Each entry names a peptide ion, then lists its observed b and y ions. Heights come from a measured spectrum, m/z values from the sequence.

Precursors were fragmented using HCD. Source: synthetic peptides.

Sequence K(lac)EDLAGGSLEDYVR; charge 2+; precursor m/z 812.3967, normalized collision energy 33
175.119 <18> <y1>
274.187 <3> <y2>
330.166 <29> <b2>
437.251 <25> <y3>
445.193 <75> <b3>
552.278 <11> <y4>
558.277 <7> <b4>
629.314 <2> <b5>
681.320 <7> <y5>
794.404 <7> <y6>
881.436 <10> <y7>
938.458 <17> <y8>
995.479 <100> <y9>
1066.516 <85> <y10>
1179.600 <22> <y11>
1294.627 <46> <y12>
1423.670 <12> <y13>

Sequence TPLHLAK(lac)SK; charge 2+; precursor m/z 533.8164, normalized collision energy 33
147.113 <22> <y1>
199.108 <33> <b2>
234.145 <21> <y2>
312.192 <16> <b3>
378.224 <100> <y6²⁺>
434.261 <24> <y3>
434.766 <26> <y7²⁺>
449.251 <17> <b4>
483.293 <73> <y8²⁺>
505.298 <53> <y4>
562.335 <10> <b5>
618.382 <81> <y5>
633.372 <6> <b6>
755.441 <100> <y6>
833.488 <5> <b7>
868.525 <37> <y7>
965.578 <8> <y8>

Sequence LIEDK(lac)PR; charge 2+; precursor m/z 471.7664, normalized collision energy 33
175.119 <8> <y1>
227.175 <9> <b2>
272.172 <10> <y2>
294.161 <1> <y4²⁺>
356.218 <1> <b3>
415.224 <1> <y6²⁺>
471.245 <1> <b4>
472.288 <37> <y3>
587.315 <19> <y4>
671.361 <1> <b5>
716.357 <100> <y5>
829.441 <18> <y6>

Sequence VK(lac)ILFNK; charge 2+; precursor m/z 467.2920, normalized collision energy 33
147.113 <35> <y1>
261.156 <81> <y2>
261.158 <81> <y4²⁺>
300.192 <100> <b2>
408.224 <77> <y3>
413.276 <34> <b3>
417.758 <4> <y6²⁺>
521.308 <55> <y4>
526.360 <7> <b4>
634.392 <79> <y5>
834.508 <37> <y6>

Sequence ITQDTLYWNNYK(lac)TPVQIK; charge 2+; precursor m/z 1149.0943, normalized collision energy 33
147.113 <13> <y1>
215.139 <11> <b2>
260.197 <10> <y2>
388.255 <16> <y3>
458.225 <7> <b4>
487.324 <4> <y4>
559.272 <15> <b5>
584.377 <100> <y5>
685.424 <35> <y6>
885.540 <10> <y7>
1048.604 <5> <y8>
1162.647 <7> <y9>
1276.690 <12> <y10>
1462.769 <12> <y11>
1625.832 <6> <y12>